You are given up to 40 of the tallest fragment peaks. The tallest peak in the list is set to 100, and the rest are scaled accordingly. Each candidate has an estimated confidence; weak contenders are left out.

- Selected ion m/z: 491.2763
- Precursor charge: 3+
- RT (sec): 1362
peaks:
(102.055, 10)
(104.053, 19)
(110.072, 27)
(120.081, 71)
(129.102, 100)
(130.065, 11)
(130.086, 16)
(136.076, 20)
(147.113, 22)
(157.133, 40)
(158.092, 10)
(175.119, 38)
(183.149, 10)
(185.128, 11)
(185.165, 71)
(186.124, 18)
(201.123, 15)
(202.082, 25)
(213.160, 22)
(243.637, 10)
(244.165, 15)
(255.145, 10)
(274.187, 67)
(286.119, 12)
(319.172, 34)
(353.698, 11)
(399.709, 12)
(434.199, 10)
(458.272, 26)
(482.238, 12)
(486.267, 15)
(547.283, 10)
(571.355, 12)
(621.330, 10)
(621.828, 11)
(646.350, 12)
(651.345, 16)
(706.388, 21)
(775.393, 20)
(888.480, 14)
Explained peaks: 175.119 y1, 319.172 y3, 434.199 y4, 547.283 y5, 646.350 y6, 775.393 y7, 888.480 y8, 213.160 b2, 158.092 y1-17, 621.330 y12-18^2+, 185.165 a2, 102.055 immonium E, 621.828 y12-18^2+ 13C
Peptide matches:
* LVEGGKIEVLDGSR (near certain)
Formula: C63H110N18O22
Share of listed intensity explained: 30%
Backbone bonds with an ion: 8 of 13
Protein's organism: Aliivibrio salmonicida
Precursor neutral mass: 1470.807 Da
Residues whose order the peaks leave open: L1-V2, E3-K6, G12-S13

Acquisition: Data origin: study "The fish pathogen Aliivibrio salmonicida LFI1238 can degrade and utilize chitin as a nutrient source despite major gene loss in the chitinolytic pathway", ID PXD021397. Sampled organism(s): Aliivibrio salmonicida LFI1238. Recorded for this sample: strain: LFI1238; medium: minimal medium with 1% beta-chitin as sole carbon source; time: mid-exponential phase. Enzyme used for proteolysis: trypsin. Mass spectrometer Q Exactive, fragmentation HCD.